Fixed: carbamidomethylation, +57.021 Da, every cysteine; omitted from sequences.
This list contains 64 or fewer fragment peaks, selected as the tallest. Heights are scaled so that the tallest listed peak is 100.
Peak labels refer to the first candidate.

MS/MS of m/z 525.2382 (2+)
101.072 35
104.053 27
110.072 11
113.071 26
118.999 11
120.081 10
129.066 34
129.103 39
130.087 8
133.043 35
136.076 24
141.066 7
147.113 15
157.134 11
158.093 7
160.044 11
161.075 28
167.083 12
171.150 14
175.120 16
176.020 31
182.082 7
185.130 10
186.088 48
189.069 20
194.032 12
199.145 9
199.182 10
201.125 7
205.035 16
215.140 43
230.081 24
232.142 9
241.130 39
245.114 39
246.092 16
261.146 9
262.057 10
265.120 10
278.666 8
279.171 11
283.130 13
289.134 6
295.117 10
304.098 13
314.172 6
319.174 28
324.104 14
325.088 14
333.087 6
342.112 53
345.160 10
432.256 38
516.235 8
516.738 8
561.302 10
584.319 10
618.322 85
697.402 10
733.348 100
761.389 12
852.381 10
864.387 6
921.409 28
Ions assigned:
ion	m/z
y1 +R	175.120
y2 +G	232.142
y3 +S	319.174
y4 +I	432.256
y5 +E	561.302
y6 +G	618.322
y7 +N(+0.98)	733.348
y8 +M	864.387
y9 +G	921.409
b2 +GA	129.066
b3 +G	186.088
a2	101.072
a3	158.093
precursor-H2O 2+	516.235
int GMN(+0.98)	304.098
imm(M)	104.053
precursor-H2O 2+ 13C	516.738
Candidate sequences:
- GAGMN(+0.98)GEISGR | 0.99
Modifications: deamidation on N5
Precursor mass error: +1.0 ppm
Neutral mass: 1048.462 Da
Order not fixed by the main ion series: G1-A2

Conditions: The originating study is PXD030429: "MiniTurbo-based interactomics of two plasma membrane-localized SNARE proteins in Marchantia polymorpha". Organism of origin: Marchantia polymorpha. The study sets up miniTurbo-based proximity biotin labelling in the liverwort Marchantia polymorpha, using the plasma membrane SNARE proteins MpSYP12A and MpSYP13B as baits. Streptavidin pulldowns are compared with a Myc co-immunoprecipitation approach to identify candidate interactors of each SNARE. Peptides were produced with trypsin as the protease. Setup: Q Exactive, HCD.